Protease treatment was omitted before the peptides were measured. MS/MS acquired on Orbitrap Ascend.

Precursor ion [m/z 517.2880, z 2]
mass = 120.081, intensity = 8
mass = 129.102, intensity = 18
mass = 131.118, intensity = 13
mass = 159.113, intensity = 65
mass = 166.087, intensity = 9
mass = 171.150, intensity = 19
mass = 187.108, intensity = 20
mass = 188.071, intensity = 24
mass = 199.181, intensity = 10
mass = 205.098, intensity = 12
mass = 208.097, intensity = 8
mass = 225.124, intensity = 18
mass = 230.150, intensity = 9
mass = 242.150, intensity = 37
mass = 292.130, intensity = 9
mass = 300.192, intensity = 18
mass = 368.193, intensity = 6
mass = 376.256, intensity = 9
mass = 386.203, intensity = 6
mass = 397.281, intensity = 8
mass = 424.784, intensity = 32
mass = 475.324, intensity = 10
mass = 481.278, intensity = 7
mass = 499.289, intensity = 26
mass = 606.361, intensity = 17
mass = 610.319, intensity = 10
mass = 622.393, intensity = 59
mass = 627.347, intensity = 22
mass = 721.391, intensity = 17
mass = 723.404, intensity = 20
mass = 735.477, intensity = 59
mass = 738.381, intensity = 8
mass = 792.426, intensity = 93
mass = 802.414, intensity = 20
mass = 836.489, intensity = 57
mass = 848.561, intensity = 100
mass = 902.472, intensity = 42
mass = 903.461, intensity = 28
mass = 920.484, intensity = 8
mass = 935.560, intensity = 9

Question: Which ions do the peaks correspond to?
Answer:
166.087 y1
606.361 y5
721.391 y6
792.426 y7
920.484 y8
242.150 b2
627.347 b6
902.472 y8-H2O
903.461 y8-NH3
225.124 b2-NH3
610.319 b6-NH3
723.404 b7-NH3
386.203 int ADAK
120.081 F immonium

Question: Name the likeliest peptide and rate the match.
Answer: IQADAKLQF (0.99)
Probable second peptide in the scan: SVLLFVTKK (2+, m/z 517.83): b2 187.108, b3 300.192, y3 376.256, y4 475.324, y5 622.393, y6 735.477, y7 848.561